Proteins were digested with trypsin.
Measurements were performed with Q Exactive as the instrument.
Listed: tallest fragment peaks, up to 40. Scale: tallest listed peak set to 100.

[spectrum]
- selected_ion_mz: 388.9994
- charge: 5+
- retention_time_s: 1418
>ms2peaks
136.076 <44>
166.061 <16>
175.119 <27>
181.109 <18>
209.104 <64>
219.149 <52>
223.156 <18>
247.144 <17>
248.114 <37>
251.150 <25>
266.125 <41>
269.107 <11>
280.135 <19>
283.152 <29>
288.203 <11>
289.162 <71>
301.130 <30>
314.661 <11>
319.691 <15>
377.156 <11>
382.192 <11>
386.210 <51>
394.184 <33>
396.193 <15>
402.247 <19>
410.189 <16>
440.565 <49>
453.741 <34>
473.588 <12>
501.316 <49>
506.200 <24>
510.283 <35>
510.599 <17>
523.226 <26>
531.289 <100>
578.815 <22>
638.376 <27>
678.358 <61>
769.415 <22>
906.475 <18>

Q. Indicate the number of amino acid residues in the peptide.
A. Number of residues: 17.

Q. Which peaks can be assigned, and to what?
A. 175.119 -> y1; 289.162 -> y3; 501.316 -> y5; 638.376 -> y6; 319.691 -> y6++; 769.415 -> y7; 906.475 -> y8; 453.741 -> y8++; 510.283 -> y9++; 578.815 -> y10++; 386.210 -> y10+++; 440.565 -> y11+++; 473.588 -> y12+++; 209.104 -> b2; 266.125 -> b3; 394.184 -> b4; 523.226 -> b5; 248.114 -> b3-H2O; 377.156 -> b4-NH3; 506.200 -> b5-NH3; 181.109 -> a2; 223.156 -> int(HI-CO); 251.150 -> int(HI); 269.107 -> int(HM); 301.130 -> int(YH); 382.192 -> int(IHM); 136.076 -> imm. Y

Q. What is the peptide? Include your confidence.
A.
#1 HAGQEVYHIHMHLVGGR (confidence 99%)

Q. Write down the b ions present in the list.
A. b2, b3, b4 and b5.

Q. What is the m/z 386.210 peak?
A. What appears at m/z 386.210 is y10+++, namely the last 10 residues (HIHMHLVGGR), charge 3+.

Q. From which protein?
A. Purine nucleoside phosphoramidase (hinT, A0A6L9JI19), residues 92 to 108.

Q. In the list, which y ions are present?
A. y1, y3, y5, y6, y7, y8, y9, y10, y11 and y12.